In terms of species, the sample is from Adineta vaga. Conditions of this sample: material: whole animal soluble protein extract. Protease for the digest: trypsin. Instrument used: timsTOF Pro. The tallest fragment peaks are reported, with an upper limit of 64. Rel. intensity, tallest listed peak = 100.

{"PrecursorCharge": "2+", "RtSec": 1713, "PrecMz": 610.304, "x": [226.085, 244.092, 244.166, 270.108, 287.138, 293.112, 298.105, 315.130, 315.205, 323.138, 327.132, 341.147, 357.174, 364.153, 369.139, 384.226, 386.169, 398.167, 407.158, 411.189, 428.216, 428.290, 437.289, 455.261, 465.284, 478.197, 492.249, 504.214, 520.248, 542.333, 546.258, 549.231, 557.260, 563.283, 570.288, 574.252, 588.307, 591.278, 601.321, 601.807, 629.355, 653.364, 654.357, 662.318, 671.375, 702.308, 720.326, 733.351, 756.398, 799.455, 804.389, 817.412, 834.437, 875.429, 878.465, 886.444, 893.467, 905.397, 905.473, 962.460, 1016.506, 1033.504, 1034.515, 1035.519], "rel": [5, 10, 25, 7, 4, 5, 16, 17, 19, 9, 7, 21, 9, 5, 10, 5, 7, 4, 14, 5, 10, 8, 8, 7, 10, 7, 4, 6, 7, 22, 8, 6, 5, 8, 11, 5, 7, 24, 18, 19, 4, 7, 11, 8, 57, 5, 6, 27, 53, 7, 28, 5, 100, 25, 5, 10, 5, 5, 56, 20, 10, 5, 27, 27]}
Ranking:
- ANEAYENLAPK, almost certain, 99%
Mods: none | Explained intensity: 54% | Order taken from the database: A1-N2, P10-K11
Peak assignments: y7 at 834.437, y6 at 671.375, y8 at 905.473, y9 isotope at 1035.519, y9 at 1034.515, y2 at 244.166, y5 at 542.333, y3 at 315.205, b3 at 315.130, b3-NH3 at 298.105, internal-YEN at 407.158, internal-ENLA at 428.216, b4-NH3 at 369.139, internal-NE at 244.092, y9-H2O at 1016.506, internal-ENL at 357.174, y4 at 428.290, b4 at 386.169, y6-H2O at 653.364, internal-NEAY at 478.197, b5 at 549.231, internal-NE-H2O at 226.085, y7-NH3 at 817.412, b8 at 905.397, internal-YE at 293.112, internal-EAY at 364.153, a3 at 287.138